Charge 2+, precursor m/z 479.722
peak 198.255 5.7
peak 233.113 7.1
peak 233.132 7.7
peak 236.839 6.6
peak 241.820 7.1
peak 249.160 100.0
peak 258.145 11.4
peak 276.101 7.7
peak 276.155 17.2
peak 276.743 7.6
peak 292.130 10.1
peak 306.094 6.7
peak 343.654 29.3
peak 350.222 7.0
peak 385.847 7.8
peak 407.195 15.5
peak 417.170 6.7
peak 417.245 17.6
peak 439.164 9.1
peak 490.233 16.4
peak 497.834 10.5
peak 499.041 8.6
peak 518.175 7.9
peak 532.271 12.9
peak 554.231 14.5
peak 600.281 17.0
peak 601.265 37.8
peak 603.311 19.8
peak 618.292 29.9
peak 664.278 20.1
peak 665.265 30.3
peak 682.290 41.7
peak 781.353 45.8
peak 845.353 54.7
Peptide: LYQM(+15.99)MEK, 90%; else LYQMM(+15.99)EK, 10%
Localization is not certain.
Modified residues: oxidation on M4
Source protein: Adenosylhomocysteinase (ahcY, Q8KEG8)
Location: 204-210
Stretches of unproven order: E6-K7
Peak labels under the best match: a2 249.160, y2-H2O 258.145, int QM(+15.99) 276.101, y2 276.155, int YQ 292.130, y3 407.195, int YQM(+15.99) 439.164, y4-CH4SO 490.233, y4 554.231, y5-CH4SO 618.292, y5-H2O 664.278, y5-NH3 665.265, y5 682.290, y6-CH4SO 781.353, y6 845.353

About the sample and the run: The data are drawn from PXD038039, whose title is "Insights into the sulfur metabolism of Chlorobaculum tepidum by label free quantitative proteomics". The analysed material came from Chlorobaculum tepidum TLS. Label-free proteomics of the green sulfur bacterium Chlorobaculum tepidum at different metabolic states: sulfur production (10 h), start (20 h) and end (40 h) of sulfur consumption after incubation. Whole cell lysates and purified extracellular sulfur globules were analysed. Conditions of this sample: material: whole cell lysate; time: 20 hours post incubation. The protein sample was treated with trypsin for digestion. Fragmentation mode: HCD.